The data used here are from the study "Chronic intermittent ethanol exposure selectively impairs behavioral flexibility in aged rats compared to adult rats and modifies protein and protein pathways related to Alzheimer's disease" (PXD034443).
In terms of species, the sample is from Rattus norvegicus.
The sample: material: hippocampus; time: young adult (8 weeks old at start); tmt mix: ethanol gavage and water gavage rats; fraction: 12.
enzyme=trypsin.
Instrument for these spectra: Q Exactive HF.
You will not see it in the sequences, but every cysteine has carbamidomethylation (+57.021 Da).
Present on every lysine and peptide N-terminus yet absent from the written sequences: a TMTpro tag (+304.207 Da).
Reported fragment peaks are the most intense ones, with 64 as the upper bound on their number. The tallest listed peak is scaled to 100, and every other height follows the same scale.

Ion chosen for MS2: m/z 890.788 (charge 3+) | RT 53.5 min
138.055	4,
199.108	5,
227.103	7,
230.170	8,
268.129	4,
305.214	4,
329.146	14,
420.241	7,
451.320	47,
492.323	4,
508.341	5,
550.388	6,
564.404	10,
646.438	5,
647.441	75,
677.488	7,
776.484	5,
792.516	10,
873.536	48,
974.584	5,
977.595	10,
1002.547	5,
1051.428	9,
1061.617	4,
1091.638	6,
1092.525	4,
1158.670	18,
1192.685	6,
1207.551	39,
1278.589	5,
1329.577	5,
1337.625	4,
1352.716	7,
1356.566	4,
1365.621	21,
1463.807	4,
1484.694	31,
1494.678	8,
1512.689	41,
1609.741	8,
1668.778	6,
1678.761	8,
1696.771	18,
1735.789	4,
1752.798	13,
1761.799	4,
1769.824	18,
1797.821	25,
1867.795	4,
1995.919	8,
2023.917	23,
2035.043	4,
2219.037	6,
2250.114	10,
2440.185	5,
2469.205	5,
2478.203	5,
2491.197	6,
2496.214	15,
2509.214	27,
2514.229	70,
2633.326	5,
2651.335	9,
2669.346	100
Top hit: DSEGRNEDASFPSTPEPVK
Match confidence: confident
Modified residues: only the fixed ones
Explained intensity: 55%
Bond coverage: 14 of 18
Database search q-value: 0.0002
Order taken from the database: S2-E3, G4-E7
Labelled peaks: 451.320 y1, 550.388 y2, 647.441 y3, 776.484 y4, 873.536 y5, 974.584 y6, 1061.617 y7, 1158.670 y8, 1463.807 y11, 2035.043 y16, 420.241 b1, 1092.525 b7, 1207.551 b8, 1278.589 b9, 1365.621 b10, 1512.689 b11, 1609.741 b12, 1696.771 b13, 1797.821 b14, 2023.917 b16, 1494.678 b11-18, 1678.761 b13-18, 1337.625 a10, 1484.694 a11, 1668.778 a13, 1769.824 a14, 1995.919 a16, 199.108 internal TP, 227.103 internal PE, 305.214 cleaved tag